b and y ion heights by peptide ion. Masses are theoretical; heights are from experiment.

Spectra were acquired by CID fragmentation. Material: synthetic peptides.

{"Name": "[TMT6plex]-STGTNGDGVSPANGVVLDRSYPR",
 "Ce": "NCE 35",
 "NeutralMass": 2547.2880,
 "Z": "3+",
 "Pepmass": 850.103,
 "peak_mz": [272.1717,317.2022,339.6877,397.2012,418.2499,435.2350,475.2714,503.2774,522.2671,552.8116,576.3190,581.3224,638.3439,673.8624,678.3682,690.3620,747.3834,765.9048,793.3951,815.4390,843.9497,862.4104,901.4632,906.4792,919.4319,929.9739,986.9954,1005.5476,1014.0214,1018.5002,1037.5193,1057.5374,1066.0300,1104.6160,1105.5323,1116.5538,1139.0691,1161.6375,1187.5955,1273.6222,1387.6652,1443.7703,1444.6865,1530.8024,1543.7550,1870.9344],
 "i": [40,30,569,10,30,30,60,30,110,30,60,310,30,40,350,130,70,130,30,140,509,999,40,30,110,60,120,40,60,190,60,90,140,20,160,110,180,40,220,10,20,20,30,30,20,190],
 "annotation": ["y(2)","b(1)","y(5)^2","y(6)^2","b(2)","y(3)","b(3)","y(8)^2","y(4)","y(9)^2","b(4)","y(10)^2","y(11)^2","y(12)^2","y(5)","b(5)","b(6)","y(14)^2","y(6)","y(15)^2","y(16)^2","b(7)","y(17)^2","y(7)","b(8)","y(18)^2","y(19)^2","y(8)","b(19)^2","b(9)","y(20)^2","b(20)^2","y(21)^2","y(9)","b(10)","y(22)^2","b(21)^2","y(10)","b(22)^2","b(12)","b(13)","y(13)","b(14)","y(14)","b(15)","b(18)"]}

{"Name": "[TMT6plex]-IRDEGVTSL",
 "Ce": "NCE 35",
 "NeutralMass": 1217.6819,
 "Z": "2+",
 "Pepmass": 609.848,
 "peak_mz": [219.1339,320.1816,343.2543,372.2161,400.7268,438.7247,450.2610,499.3554,500.7849,544.3009,614.3823,743.4249,800.4464,876.4421,899.5148,1000.5625,1087.5945],
 "i": [131,105,53,447,184,53,315,105,657,999,289,79,105,105,579,210,53],
 "annotation": ["y(2)","y(3)","b(1)","b(4)^2","b(5)^2","y(8)^2","b(6)^2","b(2)","b(7)^2","b(8)^2","b(3)","b(4)","b(5)","y(8)","b(6)","b(7)","b(8)"]}

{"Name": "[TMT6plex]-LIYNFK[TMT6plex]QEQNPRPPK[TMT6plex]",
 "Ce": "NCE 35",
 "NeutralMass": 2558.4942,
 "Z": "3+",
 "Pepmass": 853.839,
 "peak_mz": [343.2543,376.2757,456.3383,473.3285,533.3220,570.3813,619.4017,661.8726,683.4184,747.9397,811.9689,823.5352,868.9904,914.0357,971.0572,995.5674,1052.5889,1109.1309,1194.6792,1494.8721],
 "i": [666,500,333,500,500,500,166,166,166,166,500,500,166,333,500,166,999,833,333,166],
 "annotation": ["b(1)","y(1)","b(2)","y(2)","y(7)^2","y(3)","b(3)","y(9)^2","b(7)^2","b(8)^2","b(9)^2","y(5)","b(10)^2","y(11)^2","y(12)^2","b(12)^2","y(13)^2","y(14)^2","y(8)","b(8)"]}

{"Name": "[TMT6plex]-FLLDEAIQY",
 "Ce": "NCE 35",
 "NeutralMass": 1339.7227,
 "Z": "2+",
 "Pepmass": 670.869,
 "peak_mz": [310.1397,423.2238,490.3227,494.2609,603.4067,623.3035,718.4337,738.3304,847.4763,918.5134,1031.5974,1159.6560],
 "i": [369,48,24,24,59,12,36,24,143,939,999,36],
 "annotation": ["y(2)","y(3)","b(2)","y(4)","b(3)","y(5)","b(4)","y(6)","b(5)","b(6)","b(7)","b(8)"]}

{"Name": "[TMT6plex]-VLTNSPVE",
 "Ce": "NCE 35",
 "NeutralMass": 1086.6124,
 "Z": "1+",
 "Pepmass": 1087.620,
 "peak_mz": [329.2386,344.1816,431.2137,442.3227,543.3704,545.2566,657.4133,744.4453,759.3883,841.4981,940.5665],
 "i": [90,30,10,220,240,10,490,999,110,40,649],
 "annotation": ["b(1)","y(3)","y(4)","b(2)","b(3)","y(5)","b(4)","b(5)","y(7)","b(6)","b(7)"]}

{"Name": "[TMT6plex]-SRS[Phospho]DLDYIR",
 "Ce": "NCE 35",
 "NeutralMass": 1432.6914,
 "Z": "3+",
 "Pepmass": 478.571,
 "peak_mz": [175.1190,237.1553,288.2030,320.6545,378.1680,397.7058,434.7100,451.2664,473.3033,492.2235,566.2933,573.7551,630.2972,640.3017,679.3774,794.4043],
 "i": [70,50,40,150,659,80,140,999,60,330,200,90,70,60,320,90],
 "annotation": ["y(1)","b(2)^2","y(2)","b(3)^2","b(4)^2","y(6)^2","b(5)^2","y(3)","b(2)","b(6)^2","y(4)","b(7)^2","b(8)^2","b(3)","y(5)","y(6)"]}

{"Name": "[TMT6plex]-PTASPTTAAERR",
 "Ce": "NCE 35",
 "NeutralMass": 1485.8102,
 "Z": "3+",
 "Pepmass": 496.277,
 "peak_mz": [166.1137,175.1190,230.6350,266.1535,301.6721,327.2230,331.2201,352.1959,402.7198,428.2707,451.2462,460.2627,499.3078,530.2807,531.2997,580.8046,586.3398,602.3369,656.8566,683.3926,703.3846,784.4402,804.4323,885.4879,901.4850,956.5250,1027.5621,1156.6047],
 "i": [671,356,342,68,82,27,164,137,55,301,287,287,164,123,192,123,999,192,739,27,82,110,41,68,27,27,27,424],
 "annotation": ["y(2)^2","y(1)","y(3)^2","y(4)^2","y(5)^2","b(1)","y(2)","y(6)^2","y(7)^2","b(2)","y(8)^2","y(3)","b(3)","y(10)^2","y(4)","y(11)^2","b(4)","y(5)","b(11)^2","b(5)","y(6)","b(6)","y(7)","b(7)","y(8)","b(8)","b(9)","b(10)"]}

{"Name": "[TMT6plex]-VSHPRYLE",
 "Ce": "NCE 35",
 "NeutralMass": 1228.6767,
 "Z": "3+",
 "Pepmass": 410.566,
 "peak_mz": [148.0604,261.1445,277.1684,329.2386,339.1845,403.7454,416.2707,424.2078,451.2299,485.2770,541.8190,553.3296,580.3090,677.3617],
 "i": [170,20,410,100,679,70,360,10,10,210,999,420,40,829],
 "annotation": ["y(1)","y(2)","b(3)^2","b(1)","y(5)^2","b(5)^2","b(2)","y(3)","y(7)^2","b(6)^2","b(7)^2","b(3)","y(4)","y(5)"]}

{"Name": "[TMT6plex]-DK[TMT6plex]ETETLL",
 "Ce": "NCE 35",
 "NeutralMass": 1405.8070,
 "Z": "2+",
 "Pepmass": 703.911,
 "peak_mz": [345.1971,466.7763,531.8159,581.8214,638.3635,831.4976,932.5453,1061.5879,1062.6244,1162.6356],
 "i": [130,90,519,999,859,30,20,70,170,40],
 "annotation": ["b(1)","b(4)^2","y(7)^2","b(6)^2","b(7)^2","b(3)","b(4)","b(5)","y(7)","b(6)"]}

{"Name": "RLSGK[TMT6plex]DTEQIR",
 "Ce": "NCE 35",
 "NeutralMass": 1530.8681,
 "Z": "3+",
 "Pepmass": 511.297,
 "peak_mz": [175.1190,270.1924,273.1557,357.2245,381.1931,386.2556,414.2459,416.2616,443.7690,494.2929,545.3042,558.8141,559.8220,588.3327,622.8434,631.8488,646.3519,679.3855,688.3907,761.3788,771.5038],
 "i": [140,20,20,20,30,50,30,150,999,370,100,410,60,60,679,200,599,509,779,20,10],
 "annotation": ["y(1)","b(2)","y(4)^2","b(3)","y(6)^2","b(5)^2","b(4)","y(3)","b(6)^2","b(7)^2","y(4)","b(8)^2","y(7)^2","y(8)^2","b(9)^2","y(9)^2","y(5)","b(10)^2","y(10)^2","y(6)","b(5)"]}

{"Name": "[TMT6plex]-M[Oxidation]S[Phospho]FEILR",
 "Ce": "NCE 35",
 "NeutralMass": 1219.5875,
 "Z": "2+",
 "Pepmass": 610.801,
 "peak_mz": [175.1190,288.2030,377.2056,401.2871,530.3297,544.2040,677.3981,820.3150,844.3964,933.3990,1046.4832],
 "i": [20,40,50,80,999,60,190,50,30,40,40],
 "annotation": ["y(1)","y(2)","b(1)","y(3)","y(4)","b(2)","y(5)","b(4)","y(6)","b(5)","b(6)"]}